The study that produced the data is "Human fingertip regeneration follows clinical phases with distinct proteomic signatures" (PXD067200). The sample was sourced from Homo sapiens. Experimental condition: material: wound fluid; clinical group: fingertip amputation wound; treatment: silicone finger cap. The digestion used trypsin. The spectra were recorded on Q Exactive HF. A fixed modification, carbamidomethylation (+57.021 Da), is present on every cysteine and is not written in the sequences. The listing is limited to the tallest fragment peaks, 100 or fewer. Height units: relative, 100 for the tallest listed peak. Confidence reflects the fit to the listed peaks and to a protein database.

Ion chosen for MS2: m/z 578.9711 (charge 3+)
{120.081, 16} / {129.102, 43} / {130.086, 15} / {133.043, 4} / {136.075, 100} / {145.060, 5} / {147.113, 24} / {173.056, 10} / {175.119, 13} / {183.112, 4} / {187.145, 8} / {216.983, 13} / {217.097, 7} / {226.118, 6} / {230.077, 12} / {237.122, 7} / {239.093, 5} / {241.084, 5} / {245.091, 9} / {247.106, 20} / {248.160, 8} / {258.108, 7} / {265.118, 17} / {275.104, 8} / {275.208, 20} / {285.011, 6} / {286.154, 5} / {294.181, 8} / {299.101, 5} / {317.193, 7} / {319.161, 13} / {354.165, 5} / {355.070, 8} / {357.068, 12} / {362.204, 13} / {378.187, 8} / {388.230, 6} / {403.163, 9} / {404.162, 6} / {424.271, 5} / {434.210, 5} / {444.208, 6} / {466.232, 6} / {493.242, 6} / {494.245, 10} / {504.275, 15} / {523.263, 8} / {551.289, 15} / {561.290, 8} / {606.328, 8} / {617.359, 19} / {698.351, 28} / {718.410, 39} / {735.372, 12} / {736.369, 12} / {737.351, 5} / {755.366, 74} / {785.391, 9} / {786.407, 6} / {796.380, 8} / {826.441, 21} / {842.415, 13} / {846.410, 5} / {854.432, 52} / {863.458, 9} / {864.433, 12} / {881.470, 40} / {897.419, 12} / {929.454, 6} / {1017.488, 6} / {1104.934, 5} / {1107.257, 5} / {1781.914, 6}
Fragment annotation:
* 136.075 = imm. Y
* 755.366 = b7
* 854.432 = b8
* 129.102 = y1-H2O
* 881.470 = y7
* 718.410 = y6
* 698.351 = b6
* 147.113 = y1
* 826.441 = a8
* 275.208 = y2
* 247.106 = internal YT-H2O
* 617.359 = y5
* 265.118 = internal YT
* 130.086 = y1-NH3
* 504.275 = y4
* 864.433 = y7-NH3
* 230.077 = internal ND
* 173.056 = internal GD
* 863.458 = y7-H2O
* 378.187 = b7++
* 237.122 = internal YT-CO
* 1017.488 = b9
* 444.208 = internal TLND
* 737.351 = b7-H2O
* 145.060 = internal GD-CO
Proposed peptides: {"(+26)-LRTEGDGVYTLNDKK": "moderate, 75%", "something unlisted": "very low, 25%"}
Measured neutral mass: 1733.891 Da